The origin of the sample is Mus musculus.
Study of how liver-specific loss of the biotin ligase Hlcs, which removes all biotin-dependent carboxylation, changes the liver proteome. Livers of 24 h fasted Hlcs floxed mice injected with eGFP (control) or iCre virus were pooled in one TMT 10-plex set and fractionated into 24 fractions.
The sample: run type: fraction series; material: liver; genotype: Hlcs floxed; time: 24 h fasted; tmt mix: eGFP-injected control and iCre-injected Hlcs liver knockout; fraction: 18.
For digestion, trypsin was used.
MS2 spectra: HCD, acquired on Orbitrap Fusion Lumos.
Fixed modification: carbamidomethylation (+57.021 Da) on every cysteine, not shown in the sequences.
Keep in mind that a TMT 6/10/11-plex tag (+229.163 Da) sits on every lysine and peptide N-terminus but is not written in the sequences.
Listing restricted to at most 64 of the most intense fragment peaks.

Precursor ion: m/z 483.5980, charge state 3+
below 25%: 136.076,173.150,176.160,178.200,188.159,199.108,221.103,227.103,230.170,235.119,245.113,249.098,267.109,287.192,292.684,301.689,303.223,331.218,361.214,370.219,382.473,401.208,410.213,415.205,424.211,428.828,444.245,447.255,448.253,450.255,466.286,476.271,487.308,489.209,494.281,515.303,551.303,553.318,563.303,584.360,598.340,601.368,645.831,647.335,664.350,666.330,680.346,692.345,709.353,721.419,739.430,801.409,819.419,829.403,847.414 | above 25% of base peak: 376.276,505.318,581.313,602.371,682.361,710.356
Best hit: TYSEHPEK
Estimated probability: 0.99
Other contenders: none in contention
Modifications: only the fixed ones
Explained intensity: 92%
Cleavages seen: 7 of 7
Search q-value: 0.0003
Protein's organism: Mus musculus
Observed mass: 1447.772 Da
Marked peaks: Imm-Y 136.076, PE-CO internal 199.108, PE internal 227.103, whole tag 230.170, HP internal 235.119, EH-H2O internal 249.098, EH internal 267.109, y3-H2O++ 292.684, y3++ 301.689, a1 303.223, b1 331.218, y4-H2O++ 361.214, y4++ 370.219, y1 376.276, b5-H2O++ 415.205, b5++ 424.211, a2 466.286, b2-H2O 476.271, y2-H2O 487.308, b2 494.281, y2 505.318, a3 553.318, b3-H2O 563.303, b3 581.313, y3-H2O 584.360, y3 602.371, a4 682.361, b4-H2O 692.345, b4 710.356, y4-H2O 721.419, y4 739.430, a5 819.419, b5-H2O 829.403, b5 847.414